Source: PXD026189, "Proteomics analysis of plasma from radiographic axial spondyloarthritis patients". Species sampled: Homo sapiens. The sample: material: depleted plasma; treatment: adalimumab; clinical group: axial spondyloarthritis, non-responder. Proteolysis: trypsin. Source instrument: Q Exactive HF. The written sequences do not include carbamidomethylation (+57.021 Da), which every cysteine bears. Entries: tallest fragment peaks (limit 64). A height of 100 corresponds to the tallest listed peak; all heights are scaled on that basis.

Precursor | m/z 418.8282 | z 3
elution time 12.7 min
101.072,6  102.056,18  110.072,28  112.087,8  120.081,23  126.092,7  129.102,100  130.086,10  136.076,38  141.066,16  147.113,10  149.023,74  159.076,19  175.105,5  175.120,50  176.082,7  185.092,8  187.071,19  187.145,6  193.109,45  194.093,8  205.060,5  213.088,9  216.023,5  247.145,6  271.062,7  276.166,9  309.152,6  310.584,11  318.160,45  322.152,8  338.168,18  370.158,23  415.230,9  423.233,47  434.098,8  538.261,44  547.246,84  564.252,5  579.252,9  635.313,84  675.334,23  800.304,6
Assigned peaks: 110.072 [immonium H] | 112.087 [immonium R-NH3] | 120.081 [immonium F] | 149.023 [b2 2+] | 159.076 [AD-CO internal] | 175.120 [y1] | 185.092 [DP-CO internal] | 187.071 [AD internal] | 213.088 [DP internal] | 276.166 [y2] | 309.152 [y5-H2O 2+] | 310.584 [b5 2+] | 318.160 [y5 2+] | 423.233 [y3] | 434.098 [b3] | 538.261 [y4] | 635.313 [y5]
Proposed sequence: DKHADPDFTR, carrying an iron(III) ion in place of three protons (+52.911 Da) at an undetermined site (prob. 0.90)
Protein: Inter-alpha-trypsin inhibitor heavy chain H2 (ITIH2, P19823)
Protein's organism: Homo sapiens
Observed mass: 1253.463 Da